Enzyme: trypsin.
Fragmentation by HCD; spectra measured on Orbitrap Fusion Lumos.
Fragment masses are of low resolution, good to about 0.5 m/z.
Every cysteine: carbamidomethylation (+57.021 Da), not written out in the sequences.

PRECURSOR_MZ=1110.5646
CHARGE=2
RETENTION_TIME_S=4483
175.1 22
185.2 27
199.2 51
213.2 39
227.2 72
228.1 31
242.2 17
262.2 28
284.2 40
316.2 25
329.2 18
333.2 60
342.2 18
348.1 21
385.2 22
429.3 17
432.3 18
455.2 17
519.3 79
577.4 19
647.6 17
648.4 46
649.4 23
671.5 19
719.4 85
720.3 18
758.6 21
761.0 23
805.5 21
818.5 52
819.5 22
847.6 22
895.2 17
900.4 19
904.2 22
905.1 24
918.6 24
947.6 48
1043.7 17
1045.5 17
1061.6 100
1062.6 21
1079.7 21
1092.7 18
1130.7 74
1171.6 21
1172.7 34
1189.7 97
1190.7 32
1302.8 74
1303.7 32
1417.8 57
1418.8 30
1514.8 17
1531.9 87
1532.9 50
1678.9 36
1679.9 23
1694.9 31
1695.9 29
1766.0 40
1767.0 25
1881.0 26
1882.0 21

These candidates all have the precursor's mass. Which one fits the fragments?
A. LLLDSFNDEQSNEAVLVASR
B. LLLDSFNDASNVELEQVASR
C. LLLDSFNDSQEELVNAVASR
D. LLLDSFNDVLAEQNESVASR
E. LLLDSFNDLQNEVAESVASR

E

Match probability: 99%
Assignments: 175.1 is y1; 199.2 is a2; 227.2 is b2; 262.2 is y2; 316.2 is y3-17; 333.2 is y3; 432.3 is y4; 455.2 is b4; 519.3 is y5; 648.4 is y6; 649.4 is y6 isotope; 671.5 is b6-18; 719.4 is y7; 720.3 is y7 isotope; 818.5 is y8; 819.5 is y8 isotope; 900.4 is b8-18; 918.6 is b8; 947.6 is y9; 1061.6 is y10; 1062.6 is y10 isotope; 1171.6 is y11-18; 1189.7 is y11; 1190.7 is y11 isotope; 1302.8 is y12; 1303.7 is y12 isotope; 1417.8 is y13; 1418.8 is y13 isotope; 1514.8 is y14-17; 1531.9 is y14; 1532.9 is y14 isotope; 1678.9 is y15; 1679.9 is y15 isotope; 1766.0 is y16; 1767.0 is y16 isotope; 1881.0 is y17; 1882.0 is y17 isotope